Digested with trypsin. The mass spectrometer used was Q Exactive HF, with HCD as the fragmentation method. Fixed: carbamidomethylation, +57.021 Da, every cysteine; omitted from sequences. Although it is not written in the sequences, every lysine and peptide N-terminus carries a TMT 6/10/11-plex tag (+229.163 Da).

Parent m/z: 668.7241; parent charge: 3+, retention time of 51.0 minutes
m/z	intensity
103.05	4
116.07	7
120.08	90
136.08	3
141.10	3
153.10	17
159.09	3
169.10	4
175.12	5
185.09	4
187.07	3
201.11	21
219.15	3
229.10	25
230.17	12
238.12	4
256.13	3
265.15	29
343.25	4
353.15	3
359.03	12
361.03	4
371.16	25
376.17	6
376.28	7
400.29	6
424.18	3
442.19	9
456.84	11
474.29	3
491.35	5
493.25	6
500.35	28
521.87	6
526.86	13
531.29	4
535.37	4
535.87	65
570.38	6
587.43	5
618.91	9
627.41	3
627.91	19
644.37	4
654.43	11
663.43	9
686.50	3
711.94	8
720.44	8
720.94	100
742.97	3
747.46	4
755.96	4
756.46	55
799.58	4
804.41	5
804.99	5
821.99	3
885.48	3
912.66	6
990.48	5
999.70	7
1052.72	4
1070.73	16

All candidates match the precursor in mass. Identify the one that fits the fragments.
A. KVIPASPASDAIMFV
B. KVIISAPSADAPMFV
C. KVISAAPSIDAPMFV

Result: B, KVIISAPSADAPMFV. Match counts for b and y ions: 6 for A, 17 for B and 10 for C.

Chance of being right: 99%
Fragment matches: 265.15 y2, 493.25 y4, 587.43 b1, 686.50 b2, 799.58 b3, 400.29 b3^2, 912.66 b4, 456.84 b4^2, 999.70 b5, 500.35 b5^2, 1070.73 b6, 535.87 b6^2, 627.91 b8^2, 663.43 b9^2, 720.94 b10^2, 756.46 b11^2, 804.99 b12^2, 491.35 b5-18^2, 1052.72 b6-18, 526.86 b6-18^2, 618.91 b8-18^2, 654.43 b9-18^2, 711.94 b10-18^2, 747.46 b11-18^2, 141.10 int. AP-28, 169.10 int. AP, 185.09 int. PS, 187.07 int. AD, 201.11 int. PM-28, 229.10 int. PM, 238.12 int. SAP-18, 256.13 int. SAP, 371.16 int. PSAD, 376.17 int. PMF, 442.19 int. PSADA, 120.08 Imm-F, 230.17 whole tag